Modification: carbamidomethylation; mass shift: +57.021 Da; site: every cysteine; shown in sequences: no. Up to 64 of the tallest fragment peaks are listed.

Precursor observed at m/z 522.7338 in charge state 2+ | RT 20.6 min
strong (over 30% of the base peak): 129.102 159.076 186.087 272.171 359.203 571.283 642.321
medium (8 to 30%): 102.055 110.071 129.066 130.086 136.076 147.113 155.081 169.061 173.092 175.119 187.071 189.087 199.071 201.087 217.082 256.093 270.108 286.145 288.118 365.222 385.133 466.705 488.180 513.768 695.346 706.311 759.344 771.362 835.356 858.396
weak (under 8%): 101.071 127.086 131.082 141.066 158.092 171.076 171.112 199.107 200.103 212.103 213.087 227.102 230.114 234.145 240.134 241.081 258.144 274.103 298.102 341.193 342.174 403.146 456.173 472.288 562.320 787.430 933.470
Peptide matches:
- DASEAPDPSR: 99%
Modifications: none | Molecular formula: C41H65N13O19 | Calculated mass: 1043.4520 Da | Mass error: +1.0 ppm | Protein match: Transcription elongation factor A protein 2 (TCEA2, Q15560) | Protein positions: 102-111 | Species: Homo sapiens | Measured neutral mass: 1043.453 Da | Residues whose order the peaks leave open: D1-A2, P6-D7, P8-S9
Ions assigned:
immonium E 102.06
y1-NH3 158.09
a2 159.08
b2-H2O 169.06
EA-CO internal 173.09
y1 175.12
b2 187.07
SE-CO internal 189.09
SE-H2O internal 199.07
EA internal 201.09
PD internal 213.09
SE internal 217.08
b3-H2O 256.09
ASE-H2O internal 270.11
b3 274.10
y5(2+) 286.15
ASE internal 288.12
y3-H2O 341.19
y3-NH3 342.17
y3 359.20
b4-H2O 385.13
b4 403.15
b5-H2O 456.17
y5 571.28
y6 642.32
y7 771.36
y8 858.40

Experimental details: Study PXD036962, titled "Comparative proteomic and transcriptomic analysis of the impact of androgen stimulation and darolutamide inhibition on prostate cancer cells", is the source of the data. The sample was sourced from Homo sapiens. Sample conditions: strain: VCaP; material: prostate cancer cell line. Protease used: trypsin. Instrument: Q Exactive Plus (fragmentation by HCD).